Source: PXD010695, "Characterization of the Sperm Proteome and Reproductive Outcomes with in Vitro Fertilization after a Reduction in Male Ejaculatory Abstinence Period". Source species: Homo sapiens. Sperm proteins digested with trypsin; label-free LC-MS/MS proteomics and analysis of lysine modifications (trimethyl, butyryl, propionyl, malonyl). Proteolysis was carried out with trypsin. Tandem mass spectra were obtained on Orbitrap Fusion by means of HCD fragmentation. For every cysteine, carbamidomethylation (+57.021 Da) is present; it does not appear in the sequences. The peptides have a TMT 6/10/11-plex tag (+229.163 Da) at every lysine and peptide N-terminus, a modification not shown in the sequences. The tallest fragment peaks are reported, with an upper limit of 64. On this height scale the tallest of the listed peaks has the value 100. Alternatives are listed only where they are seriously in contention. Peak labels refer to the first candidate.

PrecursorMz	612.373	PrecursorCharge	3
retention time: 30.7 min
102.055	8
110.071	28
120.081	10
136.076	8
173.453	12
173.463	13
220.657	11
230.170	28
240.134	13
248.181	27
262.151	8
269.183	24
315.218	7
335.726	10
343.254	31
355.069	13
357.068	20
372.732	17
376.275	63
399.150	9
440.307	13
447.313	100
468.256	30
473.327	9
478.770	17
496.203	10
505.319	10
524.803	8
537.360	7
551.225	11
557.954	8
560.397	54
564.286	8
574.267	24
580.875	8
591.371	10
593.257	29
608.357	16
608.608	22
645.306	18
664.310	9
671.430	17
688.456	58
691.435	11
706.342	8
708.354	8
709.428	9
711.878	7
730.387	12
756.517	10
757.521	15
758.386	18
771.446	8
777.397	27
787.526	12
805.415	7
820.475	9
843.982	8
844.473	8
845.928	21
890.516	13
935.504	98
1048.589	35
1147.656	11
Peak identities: 376.275 is y1, 447.313 is y2, 560.397 is y3, 688.456 is y4, 787.526 is y5, 343.254 is b1, 440.307 is b2, 537.360 is b3, 691.435 is b5, 820.475 is b6, 935.504 is b7, 1048.589 is b8, 1147.656 is b9, 671.430 is y4-NH3, 399.150 is int(PGED), 496.203 is int(PPGED), 593.257 is int(PPPGED), 102.055 is E immonium, 230.170 is intact tag
Peptide call: LPPPGEDLVQLAK
Estimated confidence: very strong, 99%
Modified residues: only the fixed ones
Molecular formula: C79[13C]8H145N17[15N]2O23
Backbone bonds with an ion: 11 of 12
Source protein: Intraflagellar transport protein 140 homolog (IFT140, Q96RY7)
Taxon: Homo sapiens
Observed mass: 1834.097 Da
Residues whose order the peaks leave open: P4-G5